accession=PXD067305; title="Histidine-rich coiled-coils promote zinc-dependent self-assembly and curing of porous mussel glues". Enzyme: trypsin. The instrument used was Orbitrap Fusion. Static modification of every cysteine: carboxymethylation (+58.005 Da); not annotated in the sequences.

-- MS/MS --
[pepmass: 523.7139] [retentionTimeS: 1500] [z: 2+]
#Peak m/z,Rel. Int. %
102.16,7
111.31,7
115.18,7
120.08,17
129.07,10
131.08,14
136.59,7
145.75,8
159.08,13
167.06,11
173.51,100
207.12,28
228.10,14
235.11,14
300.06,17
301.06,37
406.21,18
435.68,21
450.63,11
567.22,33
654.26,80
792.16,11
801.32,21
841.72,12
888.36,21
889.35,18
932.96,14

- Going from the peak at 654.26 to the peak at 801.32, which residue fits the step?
  A gap of 147.06 fits phenylalanine (F), residue mass 147.07.

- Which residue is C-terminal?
  That is arginine (R).

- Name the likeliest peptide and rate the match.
  ASSFSCGSSR
Match probability: 99%
Could also be: none found

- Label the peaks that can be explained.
  immonium F 120.08
a2 131.08
b2 159.08
int(SF-CO) 207.12
b3-H2O 228.10
int(SF) 235.11
y4 406.21
y8-H2O²⁺ 435.68
y5 567.22
y6 654.26
y7 801.32
y8 888.36

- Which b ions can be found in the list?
  b2.

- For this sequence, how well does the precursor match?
  With a calculated m/z of 523.7140, the error comes to -0.2 ppm.

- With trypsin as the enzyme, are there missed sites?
  None were missed.